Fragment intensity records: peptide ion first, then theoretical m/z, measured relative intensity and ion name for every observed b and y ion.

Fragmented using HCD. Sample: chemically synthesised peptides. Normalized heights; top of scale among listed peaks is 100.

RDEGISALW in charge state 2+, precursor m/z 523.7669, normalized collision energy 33
205.0972 -- 100 "y1"
272.1353 -- 2 "b2"
318.1812 -- 24 "y2"
329.6614 -- 3 "b6++"
401.1779 -- 5 "b3"
458.1994 -- 7 "b4"
571.2834 -- 10 "b5"
658.3155 -- 17 "b6"
729.3526 -- 91 "b7"
842.4366 -- 83 "b8"

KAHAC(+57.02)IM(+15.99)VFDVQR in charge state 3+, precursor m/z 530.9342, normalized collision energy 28
175.1190 -- 10 "y1"
200.1394 -- 4 "b2"
284.6367 -- 6 "b5++"
303.1775 -- 7 "y2"
332.6743 -- 10 "y5++"
337.1983 -- 8 "b3"
341.1787 -- 20 "b6++"
382.2085 -- 3 "y6++"
402.2459 -- 29 "y3"
408.2354 -- 5 "b4"
414.6964 -- 75 "b7++"
455.7262 -- 7 "y7++"
464.2306 -- 34 "b8++"
512.2682 -- 7 "y8++"
517.2729 -- 74 "y4"
537.7648 -- 5 "b9++"
568.2661 -- 12 "b5"
595.2783 -- 9 "b10++"
627.8021 -- 3 "y10++"
664.3413 -- 100 "y5"
681.3501 -- 16 "b6"
696.3315 -- 4 "y11++"
763.4097 -- 53 "y6"
828.3855 -- 15 "b7"
910.4451 -- 13 "y7"
927.4539 -- 10 "b8"

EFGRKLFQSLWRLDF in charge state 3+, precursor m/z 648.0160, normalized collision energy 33
166.0863 -- 27 "y1"
277.1183 -- 5 "b2"
281.1132 -- 10 "y2"
366.2136 -- 9 "b6++"
425.2345 -- 2 "y6++"
439.7478 -- 11 "b7++"
490.2408 -- 5 "b4"
503.7771 -- 6 "b8++"
532.7798 -- 2 "y8++"
547.2931 -- 5 "b9++"
550.2984 -- 26 "y4"
603.8351 -- 2 "b10++"
618.3358 -- 12 "b5"
696.8748 -- 1 "b11++"
726.9036 -- 1 "y11++"
731.4199 -- 15 "b6"
736.3777 -- 90 "y5"
774.9254 -- 6 "b12++"
831.4673 -- 2 "b13++"
833.4648 -- 36 "y13++"
849.4617 -- 41 "y6"
878.4883 -- 11 "b7"
888.9808 -- 12 "b14++"
906.9990 -- 10 "y14++"
936.4938 -- 100 "y7"
1006.5469 -- 4 "b8"
1064.5524 -- 23 "y8"
1211.6207 -- 9 "y9"

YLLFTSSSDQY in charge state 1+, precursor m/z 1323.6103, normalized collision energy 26
277.1547 -- 42 "b2"
310.1397 -- 26 "y2"
390.2387 -- 73 "b3"
425.1667 -- 11 "y3"
512.1987 -- 14 "y4"
537.3071 -- 37 "b4"
599.2308 -- 26 "y5"
638.3548 -- 60 "b5"
686.2628 -- 74 "y6"
725.3868 -- 37 "b6"
787.3104 -- 100 "y7"
812.4189 -- 25 "b7"
899.4509 -- 16 "b8"
934.3788 -- 77 "y8"
1014.4778 -- 77 "b9"
1047.4629 -- 42 "y9"
1142.5364 -- 73 "b10"
1160.5470 -- 4 "y10"